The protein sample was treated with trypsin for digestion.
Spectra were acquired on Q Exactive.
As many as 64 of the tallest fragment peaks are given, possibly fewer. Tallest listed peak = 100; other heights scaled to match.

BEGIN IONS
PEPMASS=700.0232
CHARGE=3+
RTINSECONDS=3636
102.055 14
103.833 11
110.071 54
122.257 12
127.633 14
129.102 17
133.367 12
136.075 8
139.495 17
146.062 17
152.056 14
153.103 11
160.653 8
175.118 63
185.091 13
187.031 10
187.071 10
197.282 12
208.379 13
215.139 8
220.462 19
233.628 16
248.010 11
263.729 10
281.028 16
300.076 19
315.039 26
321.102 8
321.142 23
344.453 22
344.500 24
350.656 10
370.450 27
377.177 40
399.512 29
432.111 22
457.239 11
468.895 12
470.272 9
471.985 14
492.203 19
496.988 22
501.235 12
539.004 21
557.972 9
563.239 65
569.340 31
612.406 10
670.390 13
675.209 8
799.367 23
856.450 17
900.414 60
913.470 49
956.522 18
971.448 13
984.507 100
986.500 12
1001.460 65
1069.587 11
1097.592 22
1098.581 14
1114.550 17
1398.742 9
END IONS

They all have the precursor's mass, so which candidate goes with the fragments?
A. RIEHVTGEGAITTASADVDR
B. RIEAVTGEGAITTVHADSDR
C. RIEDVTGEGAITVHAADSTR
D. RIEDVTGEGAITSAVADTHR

Option: B; peptide: RIEAVTGEGAITTVHADSDR.

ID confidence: high, 99%
Ion assignments:
- b10+, 984.507
- y5+, 563.239
- y9+, 1001.460
- y1+, 175.118
- y8+, 900.414
- imm(H), 110.071
- b9+, 913.470
- y3+, 377.177
- b5+, 569.340
- y7+, 799.367
- b11+, 1097.592
- y4+, 492.203
- y10+, 1114.550
- b8+, 856.450
- imm(E), 102.055
- b6+, 670.390
- y9++, 501.235
- b9++, 457.239
- GE internal, 187.071
- y6++, 350.656
- b4+, 470.272
- IT internal, 215.139